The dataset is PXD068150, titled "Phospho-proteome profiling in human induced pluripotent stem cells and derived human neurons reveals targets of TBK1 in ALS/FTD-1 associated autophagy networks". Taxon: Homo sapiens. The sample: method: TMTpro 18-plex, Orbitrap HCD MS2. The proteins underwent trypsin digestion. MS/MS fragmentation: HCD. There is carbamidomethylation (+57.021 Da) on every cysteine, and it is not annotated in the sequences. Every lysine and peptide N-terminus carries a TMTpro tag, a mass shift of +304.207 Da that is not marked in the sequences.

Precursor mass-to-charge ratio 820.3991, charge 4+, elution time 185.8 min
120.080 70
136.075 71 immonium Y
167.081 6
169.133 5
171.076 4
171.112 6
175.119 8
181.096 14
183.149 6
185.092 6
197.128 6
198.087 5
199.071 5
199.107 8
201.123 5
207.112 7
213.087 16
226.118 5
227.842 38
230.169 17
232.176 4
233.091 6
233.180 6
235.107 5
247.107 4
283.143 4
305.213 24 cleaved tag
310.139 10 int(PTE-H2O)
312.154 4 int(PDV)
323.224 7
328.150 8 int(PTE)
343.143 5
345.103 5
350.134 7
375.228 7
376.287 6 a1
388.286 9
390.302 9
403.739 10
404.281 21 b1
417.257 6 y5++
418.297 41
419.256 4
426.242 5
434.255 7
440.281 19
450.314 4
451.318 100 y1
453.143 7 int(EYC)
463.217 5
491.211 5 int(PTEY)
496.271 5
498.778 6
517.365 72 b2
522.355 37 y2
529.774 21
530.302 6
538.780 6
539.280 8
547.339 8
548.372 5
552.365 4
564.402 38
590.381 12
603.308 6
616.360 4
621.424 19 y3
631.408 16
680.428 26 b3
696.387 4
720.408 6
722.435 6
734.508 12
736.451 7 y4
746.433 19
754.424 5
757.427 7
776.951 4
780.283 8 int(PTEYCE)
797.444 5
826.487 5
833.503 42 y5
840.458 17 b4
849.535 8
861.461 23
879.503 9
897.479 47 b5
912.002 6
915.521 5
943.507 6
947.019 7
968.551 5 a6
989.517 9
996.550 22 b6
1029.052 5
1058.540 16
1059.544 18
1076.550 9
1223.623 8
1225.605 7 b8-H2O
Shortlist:
1. VLYCGVCSLPTEYCEYM[+15.9949]PDVAK (0.99)
Modified residues: oxidation on M17
Formula: C132[13C]14H226N28[15N]4O44S4
Precursor error: +0.3 ppm
Taxon: Homo sapiens
Order not shown by the fragments: C7-M17